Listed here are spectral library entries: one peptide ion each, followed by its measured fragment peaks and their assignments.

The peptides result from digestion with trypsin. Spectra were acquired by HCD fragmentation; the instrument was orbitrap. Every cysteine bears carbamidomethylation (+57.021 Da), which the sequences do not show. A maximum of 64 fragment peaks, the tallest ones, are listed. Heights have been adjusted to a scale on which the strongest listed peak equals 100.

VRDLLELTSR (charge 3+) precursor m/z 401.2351
101.071 5
102.055 45 imm E
112.087 5 imm R-NH3
116.071 3
129.102 5
130.061 3
130.086 3
141.102 5
147.112 4
158.092 13 y1-NH3
160.042 3
161.091 3
167.015 3
173.128 100
175.107 4
175.119 28 y1
185.165 10
186.107 3 b3++
189.089 3
193.032 3
197.128 15 int(LT-H2O)
199.180 45 int(LL-CO)
201.123 25
213.159 11
215.139 15 int(LT)
216.508 3
225.043 5
227.175 30 int(LL)
228.650 18
239.096 8
239.150 6 b2-NH3
242.149 5
243.133 3 int(LE)
245.124 12 y2-NH3
260.197 14
262.150 24 y2
284.195 3
285.192 12
288.193 3
295.102 10
299.218 5
338.147 5
340.104 3
341.217 16
351.717 4
354.174 3 b3-NH3
363.198 69 y3
367.950 4
370.243 5
371.200 53 b3
388.254 9
456.291 26 a4
458.268 5 y4-H2O
476.281 54 y4
484.287 68 b4
501.335 15
569.378 21 a5
587.313 27 y5-H2O
597.370 42 b5
600.407 26
605.321 35 y5
698.415 13 a6
726.411 27 b6
Confidence: 0.99